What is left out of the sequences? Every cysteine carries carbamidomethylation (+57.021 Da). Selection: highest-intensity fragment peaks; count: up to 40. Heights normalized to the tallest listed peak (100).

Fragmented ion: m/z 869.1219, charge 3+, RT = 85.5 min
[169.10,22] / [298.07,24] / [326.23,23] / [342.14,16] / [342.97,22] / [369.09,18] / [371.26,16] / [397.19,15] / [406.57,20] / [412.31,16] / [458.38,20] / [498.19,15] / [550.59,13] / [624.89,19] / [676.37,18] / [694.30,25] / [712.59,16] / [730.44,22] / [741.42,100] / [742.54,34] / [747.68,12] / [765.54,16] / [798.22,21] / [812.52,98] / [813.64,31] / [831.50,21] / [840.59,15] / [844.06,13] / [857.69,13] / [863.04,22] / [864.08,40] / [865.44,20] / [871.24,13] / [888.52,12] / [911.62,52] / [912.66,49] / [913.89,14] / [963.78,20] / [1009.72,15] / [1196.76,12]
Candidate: TSQNDALTPVEAPAEAVVAPADLVAR (60%)
Measured neutral mass: 2604.344 Da
Assignments:
[169.10,22] <unknown> / [298.07,24] <unknown> / [326.23,23] <unknown> / [342.14,16] <unknown> / [342.97,22] <unknown> / [369.09,18] <unknown> / [371.26,16] <y7(2+)> / [397.19,15] <unknown> / [406.57,20] <unknown> / [412.31,16] <unknown> / [458.38,20] <y4> / [498.19,15] <unknown> / [550.59,13] <unknown> / [624.89,19] <unknown> / [676.37,18] <unknown> / [694.30,25] <unknown> / [712.59,16] <unknown> / [730.44,22] <b7> / [741.42,100] <y7> / [742.54,34] <y7 M+1> / [747.68,12] <unknown> / [765.54,16] <unknown> / [798.22,21] <unknown> / [812.52,98] <y8> / [813.64,31] <y8 M+1> / [831.50,21] <b8> / [840.59,15] <unknown> / [844.06,13] <unknown> / [857.69,13] <unknown> / [863.04,22] <unknown> / [864.08,40] <unknown> / [865.44,20] <unknown> / [871.24,13] <unknown> / [888.52,12] <unknown> / [911.62,52] <y9> / [912.66,49] <unknown> / [913.89,14] <unknown> / [963.78,20] <unknown> / [1009.72,15] <unknown> / [1196.76,12] <unknown>

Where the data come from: Biological source: Methylorubrum extorquens PA1. The study examines how rare-earth elements such as La3+ regulate methanol dehydrogenases and other proteins in the phyllosphere bacterium Methylobacterium extorquens PA1. Proteomes of bacteria recovered from Arabidopsis thaliana leaves (in planta) were compared with those of bacteria grown on plates, and La3+-regulated proteins were identified in defined media. Sample details: strain: PA1; material: bacterial cells; setting: in planta (Arabidopsis thaliana phyllosphere). Digestion enzyme: trypsin. MS2 spectra: HCD, acquired on Orbitrap Fusion. Low-resolution MS/MS; allow 0.5 m/z on fragment masses.